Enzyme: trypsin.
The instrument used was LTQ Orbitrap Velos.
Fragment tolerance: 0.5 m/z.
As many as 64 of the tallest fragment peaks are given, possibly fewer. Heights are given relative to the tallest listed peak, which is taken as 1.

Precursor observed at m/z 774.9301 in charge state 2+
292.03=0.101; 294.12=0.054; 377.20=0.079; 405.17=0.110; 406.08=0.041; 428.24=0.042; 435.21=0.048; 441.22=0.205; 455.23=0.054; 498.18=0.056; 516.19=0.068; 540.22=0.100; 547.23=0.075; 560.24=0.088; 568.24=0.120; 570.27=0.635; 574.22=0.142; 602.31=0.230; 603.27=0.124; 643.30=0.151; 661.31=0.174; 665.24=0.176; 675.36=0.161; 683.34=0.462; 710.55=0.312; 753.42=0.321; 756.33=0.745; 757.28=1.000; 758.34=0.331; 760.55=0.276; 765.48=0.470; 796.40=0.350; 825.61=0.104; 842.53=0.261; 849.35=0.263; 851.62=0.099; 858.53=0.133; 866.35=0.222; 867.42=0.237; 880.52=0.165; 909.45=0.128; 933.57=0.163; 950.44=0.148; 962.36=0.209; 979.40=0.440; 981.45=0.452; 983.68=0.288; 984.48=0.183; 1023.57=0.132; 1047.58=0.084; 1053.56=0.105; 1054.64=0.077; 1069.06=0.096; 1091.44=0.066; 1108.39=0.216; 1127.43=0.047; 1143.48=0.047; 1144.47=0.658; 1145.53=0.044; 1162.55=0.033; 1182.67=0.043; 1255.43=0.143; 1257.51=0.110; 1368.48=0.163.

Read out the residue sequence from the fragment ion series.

The precursor m/z of 774.9301 at charge 2+ translates to a neutral mass of 1547.846 Da.

y series (read from the C-terminus; start 19.018, water plus a proton):
y2 294.12: +275.10 = a gap that may be C(+57.02) + D, or F + K/Q, or K/Q + M(+15.99) (this step gives no order)
y3 441.22: +147.10 = F
y4 570.27: +129.05 = E
y5 683.34: +113.07 = L/I
y6 796.40: +113.06 = L/I
y7 867.42: +71.02 = A
y8 981.45: +114.03 = N
y9 1144.47: +163.02 = Y
y10 1257.51: +113.04 = L/I
Gap between the last y ion and the whole peptide (MH+): 291.34 = a gap that may be C(+57.02) + M, or K/Q + Y (this step gives no order)

b series from the N-terminal end, starting value H+ (1.007):
b ion 292.03: +291.02 = a gap that may be C(+57.02) + M, or K/Q + Y (this step gives no order)
b ion 405.17: +113.14 = L/I
b ion 568.24: +163.07 = Y
b ion 753.42: +185.18 = a gap that may be A + N, or G + K/Q (this step gives no order)
b ion 866.35: +112.93 = L/I
b ion 979.40: +113.05 = L/I
b ion 1108.39: +128.99 = E
b ion 1255.43: +147.04 = F
Remaining mass between the last b ion and MH+ - H2O: 275.41 = a gap that may be C(+57.02) + D, or F + K/Q, or K/Q + M(+15.99) (this step gives no order)

Sequence with mass gaps: <gap 291.02>LYNALLEF<gap 275.10>. L stands for leucine or isoleucine, which have the same mass.

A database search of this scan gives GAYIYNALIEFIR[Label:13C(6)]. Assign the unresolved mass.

The gap of 291.02 is GAY, calculated 291.122.
The gap of 275.10 is IR[Label:13C(6)], calculated 275.205.
The whole peptide comes to 1547.844 Da, against 1547.846 measured.

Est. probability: 0.99
Peak annotations: 294.12 = y2 | 441.22 = y3 | 570.27 = y4 | 683.34 = y5 | 796.40 = y6 | 867.42 = y7 | 981.45 = y8 | 1144.47 = y9 | 1257.51 = y10 | 292.03 = b3 | 405.17 = b4 | 568.24 = b5 | 753.42 = b7 | 866.35 = b8 | 979.40 = b9 | 1108.39 = b10 | 1255.43 = b11 | 1127.43 = y9-17 | 665.24 = b6-17 | 849.35 = b8-17 | 962.36 = b9-17 | 1091.44 = b10-17 | 377.20 = a4 | 540.22 = a5 | 765.48 = precursor-18^2 | 406.08 = b4 iso1 | 1145.53 = y9 iso1